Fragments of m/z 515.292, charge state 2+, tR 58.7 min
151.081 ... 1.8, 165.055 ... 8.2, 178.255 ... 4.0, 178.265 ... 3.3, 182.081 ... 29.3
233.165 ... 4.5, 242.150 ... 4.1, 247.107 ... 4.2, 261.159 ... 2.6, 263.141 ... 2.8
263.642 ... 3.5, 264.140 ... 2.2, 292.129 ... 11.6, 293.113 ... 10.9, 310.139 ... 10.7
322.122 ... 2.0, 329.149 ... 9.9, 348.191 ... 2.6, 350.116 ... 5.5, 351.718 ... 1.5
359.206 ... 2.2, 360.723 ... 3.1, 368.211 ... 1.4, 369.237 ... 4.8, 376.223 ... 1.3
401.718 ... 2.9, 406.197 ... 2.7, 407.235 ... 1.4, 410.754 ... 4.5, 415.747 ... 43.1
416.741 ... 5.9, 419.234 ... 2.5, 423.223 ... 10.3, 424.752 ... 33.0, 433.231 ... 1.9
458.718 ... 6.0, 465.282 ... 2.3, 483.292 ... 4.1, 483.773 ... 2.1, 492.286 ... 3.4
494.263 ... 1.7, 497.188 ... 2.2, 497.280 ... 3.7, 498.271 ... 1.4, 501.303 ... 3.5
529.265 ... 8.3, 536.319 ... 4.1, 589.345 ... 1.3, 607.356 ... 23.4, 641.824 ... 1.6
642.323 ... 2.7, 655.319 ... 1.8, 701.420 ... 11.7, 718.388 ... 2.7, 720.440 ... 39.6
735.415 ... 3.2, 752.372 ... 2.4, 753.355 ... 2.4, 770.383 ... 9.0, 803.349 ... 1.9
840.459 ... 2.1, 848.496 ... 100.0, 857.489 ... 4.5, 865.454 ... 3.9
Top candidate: TALHLALQY (98%)
Explained intensity: 67% | Bonds covered: 5 of 8 | Organism: Homo sapiens | Stretches of unproven order: T1-A2, L3-L5
Explained peaks:
182.08,y1
310.14,y2
423.22,y3
494.26,y4
857.49,y7
536.32,b5
607.36,b6
720.44,b7
360.72,b7(2+)
848.50,b8
424.75,b8(2+)
292.13,y2-18
293.11,y2-17
406.20,y3-17
840.46,y7-17
589.35,b6-18
351.72,b7-18(2+)
415.75,b8-18(2+)
242.15,int LQ

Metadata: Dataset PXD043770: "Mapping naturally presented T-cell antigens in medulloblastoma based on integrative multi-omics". Organism: Homo sapiens. Recorded for this sample: material: brain tumor tissue; clinical group: medulloblastoma; extract: HLA class I immunoprecipitation (W6/32). Protease: none. The fragmentation method was CID, and the measurements were made on Orbitrap Fusion Lumos.